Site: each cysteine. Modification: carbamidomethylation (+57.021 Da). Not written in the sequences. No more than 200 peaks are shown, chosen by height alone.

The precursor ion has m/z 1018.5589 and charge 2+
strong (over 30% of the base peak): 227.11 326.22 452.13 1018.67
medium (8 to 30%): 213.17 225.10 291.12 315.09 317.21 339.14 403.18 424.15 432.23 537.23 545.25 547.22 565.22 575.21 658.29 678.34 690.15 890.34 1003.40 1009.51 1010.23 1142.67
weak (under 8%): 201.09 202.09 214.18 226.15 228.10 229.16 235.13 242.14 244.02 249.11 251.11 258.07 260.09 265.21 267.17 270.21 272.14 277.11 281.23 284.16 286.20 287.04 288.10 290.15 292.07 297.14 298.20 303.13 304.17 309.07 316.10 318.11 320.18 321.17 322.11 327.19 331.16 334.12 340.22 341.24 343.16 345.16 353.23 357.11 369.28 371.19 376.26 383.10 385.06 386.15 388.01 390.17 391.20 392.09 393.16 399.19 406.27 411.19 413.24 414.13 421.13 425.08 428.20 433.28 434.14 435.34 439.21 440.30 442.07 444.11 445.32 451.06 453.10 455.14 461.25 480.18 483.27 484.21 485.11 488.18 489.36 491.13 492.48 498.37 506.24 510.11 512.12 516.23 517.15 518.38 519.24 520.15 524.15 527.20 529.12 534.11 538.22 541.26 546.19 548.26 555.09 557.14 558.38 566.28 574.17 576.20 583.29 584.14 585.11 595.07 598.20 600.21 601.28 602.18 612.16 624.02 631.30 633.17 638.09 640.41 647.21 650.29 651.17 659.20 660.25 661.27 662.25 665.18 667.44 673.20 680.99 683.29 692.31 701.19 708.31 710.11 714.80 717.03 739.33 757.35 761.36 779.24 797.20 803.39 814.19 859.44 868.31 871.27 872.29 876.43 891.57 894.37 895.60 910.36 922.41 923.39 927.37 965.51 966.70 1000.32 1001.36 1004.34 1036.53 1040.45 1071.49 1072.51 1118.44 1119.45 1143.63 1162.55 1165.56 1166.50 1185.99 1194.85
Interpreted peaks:
y2+ 260.09
y3+ 317.21
y4+ 432.23
y5+ 545.25
y6+ 658.29
y10+ 1071.49
y11+ 1142.67
b2+ 225.10
b3+ 339.14
b4+ 452.13
b5+ 565.22
b6+ 678.34
b8+ 894.37
b9+ 965.51
b10+ 1036.53
b11+ 1165.56
y2-H2O+ 242.14
b3-H2O+ 321.17
b4-H2O+ 434.14
b5-H2O+ 547.22
b7-H2O+ 761.36
b8-H2O+ 876.43
a4+ 424.15
precursor-H2O++ 1009.51
y4+ iso1 433.28
b4+ iso1 453.10
y5+ iso1 546.19
b5+ iso1 566.28
y6+ iso1 659.20
b9+ iso1 966.70
y10+ iso1 1072.51
y11+ iso1 1143.63
b11+ iso1 1166.50
Possible sequences:
  HSNIILTDAAENVIIDGLK - 99%
Theoretical neutral mass: 2035.0950 Da
Precursor mass error: +4.1 ppm
Matched intensity: 29%
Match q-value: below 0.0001
Source protein: Rqc2 homolog RqcH (rqcH, O34693)
Organism: Bacillus subtilis
Order not fixed by the main ion series: H1-S2, T7-D8, N12-V13, L18-K19

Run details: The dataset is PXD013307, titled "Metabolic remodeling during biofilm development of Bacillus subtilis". Sample origin: Bacillus subtilis subsp. subtilis NCIB 3610 = ATCC 6051 = DSM 10. Sample details: strain: NCIB 3610; material: pellicle biofilm cells; time: 32 h. The digestion used trypsin. Fragmentation was carried out by HCD. Fragments were measured at unit resolution, so match them within 0.5 m/z.